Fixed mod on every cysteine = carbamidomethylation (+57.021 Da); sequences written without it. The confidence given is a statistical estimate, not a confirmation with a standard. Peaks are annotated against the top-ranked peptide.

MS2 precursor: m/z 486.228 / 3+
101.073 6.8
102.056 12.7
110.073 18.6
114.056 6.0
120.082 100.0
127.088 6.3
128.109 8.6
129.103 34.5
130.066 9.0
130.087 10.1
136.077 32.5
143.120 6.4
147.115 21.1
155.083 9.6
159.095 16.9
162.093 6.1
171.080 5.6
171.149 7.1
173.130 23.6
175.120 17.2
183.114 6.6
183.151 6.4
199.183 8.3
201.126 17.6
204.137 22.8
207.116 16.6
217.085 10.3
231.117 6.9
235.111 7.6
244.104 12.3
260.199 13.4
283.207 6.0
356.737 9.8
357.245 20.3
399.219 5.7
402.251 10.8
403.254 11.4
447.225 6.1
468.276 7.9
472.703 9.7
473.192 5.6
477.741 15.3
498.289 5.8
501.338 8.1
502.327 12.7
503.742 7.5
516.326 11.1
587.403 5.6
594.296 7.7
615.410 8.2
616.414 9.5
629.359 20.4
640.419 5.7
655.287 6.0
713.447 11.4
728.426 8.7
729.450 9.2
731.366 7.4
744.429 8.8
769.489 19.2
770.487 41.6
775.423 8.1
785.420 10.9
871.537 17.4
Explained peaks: imm. F 120.082; y1-H2O 129.103; y2 204.137; y1 147.115; imm. H 110.073; a2 207.116; y1-NH3 130.087; y6 594.296; b2 235.111; y10(2+) 503.742; y5 447.225
Candidate: FSTDAGFHFAGDGK
Confidence in the match: 0.95
Modified residues: none
Formula: C66H89N17O21
Matched intensity: 30%
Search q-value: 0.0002
Peptide ends: one end was not made by the enzyme
Order not shown by the fragments: F1-S2, T3-D4, A5-H8, A10-D12

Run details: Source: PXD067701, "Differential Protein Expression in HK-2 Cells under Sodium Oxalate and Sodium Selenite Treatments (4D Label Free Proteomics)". This sample is of Homo sapiens origin. Experimental condition: strain: HK-2; material: cells. Enzyme: trypsin. Peptides were fragmented with HCD and the spectra were recorded on Q Exactive.